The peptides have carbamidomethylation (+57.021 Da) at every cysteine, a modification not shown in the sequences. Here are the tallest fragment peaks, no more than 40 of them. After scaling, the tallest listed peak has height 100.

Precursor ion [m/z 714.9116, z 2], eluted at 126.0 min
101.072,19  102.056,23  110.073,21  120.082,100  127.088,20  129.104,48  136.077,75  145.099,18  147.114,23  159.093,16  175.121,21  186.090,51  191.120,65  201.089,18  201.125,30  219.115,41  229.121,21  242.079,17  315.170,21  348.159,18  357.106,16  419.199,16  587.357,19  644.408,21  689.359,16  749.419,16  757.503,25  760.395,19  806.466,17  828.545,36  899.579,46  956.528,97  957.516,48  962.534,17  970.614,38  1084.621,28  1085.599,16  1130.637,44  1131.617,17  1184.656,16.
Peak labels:
y1 175.12
y7 757.50
y8 828.55
y9 899.58
y10 970.61
y11 1130.64
b2 186.09
Best candidate: ANLCAAALAAILTR
Est. probability: 99%
Other candidates: none close
PTMs: only the fixed ones | Formula: C61H109N19O18S | Calculated monoisotopic mass: 1427.7919 Da | Share of listed intensity explained: 21% | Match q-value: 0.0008 | From protein: Hexokinase HKDC1 (HKDC1, Q2TB90) | Observed mass: 1427.809 Da | Residues whose order the peaks leave open: A1-N2, L8-T13

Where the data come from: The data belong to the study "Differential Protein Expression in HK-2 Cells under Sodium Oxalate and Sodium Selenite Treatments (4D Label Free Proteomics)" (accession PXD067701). The sample was taken from Homo sapiens. Peptides were produced with trypsin as the protease. The mass spectrometer used was Q Exactive, with HCD as the fragmentation method.